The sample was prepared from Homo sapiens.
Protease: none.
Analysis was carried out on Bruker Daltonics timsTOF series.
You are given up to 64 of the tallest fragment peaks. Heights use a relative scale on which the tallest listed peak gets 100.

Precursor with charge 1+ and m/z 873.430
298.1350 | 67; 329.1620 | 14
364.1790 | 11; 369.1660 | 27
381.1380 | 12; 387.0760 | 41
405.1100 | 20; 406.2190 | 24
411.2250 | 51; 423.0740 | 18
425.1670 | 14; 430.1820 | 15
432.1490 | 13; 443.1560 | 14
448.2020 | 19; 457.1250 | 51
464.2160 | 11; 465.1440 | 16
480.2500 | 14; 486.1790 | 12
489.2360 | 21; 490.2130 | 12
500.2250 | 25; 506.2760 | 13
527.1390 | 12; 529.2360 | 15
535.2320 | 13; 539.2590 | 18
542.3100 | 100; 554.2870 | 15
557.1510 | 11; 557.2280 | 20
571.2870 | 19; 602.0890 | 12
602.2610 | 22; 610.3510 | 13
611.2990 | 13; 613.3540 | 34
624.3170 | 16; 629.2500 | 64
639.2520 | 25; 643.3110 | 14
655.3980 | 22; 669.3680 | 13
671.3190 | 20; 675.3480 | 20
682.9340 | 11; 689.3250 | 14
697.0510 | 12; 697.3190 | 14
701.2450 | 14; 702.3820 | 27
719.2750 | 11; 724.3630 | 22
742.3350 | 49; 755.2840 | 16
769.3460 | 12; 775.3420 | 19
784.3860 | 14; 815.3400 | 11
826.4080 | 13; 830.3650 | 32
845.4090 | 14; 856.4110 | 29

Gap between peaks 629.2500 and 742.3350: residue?
Gap of 113.0850 observed, consistent with residue mass 113.0841 for leucine or isoleucine (L/I).

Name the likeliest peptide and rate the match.
MEAPAELL (prob. 99%)

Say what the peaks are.
542.31: y5; 298.14: internal EAP; 629.25: b6; 411.23: internal PAEL; 742.34: b7; 613.35: y6; 856.41: parent-17; 369.17: internal EAPA; 724.36: y7-18

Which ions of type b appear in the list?
b6 and b7.

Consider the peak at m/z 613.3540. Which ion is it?
The ion y6 gives the peak at m/z 613.3540; it corresponds to the last 6 residues (APAELL), charge 1+.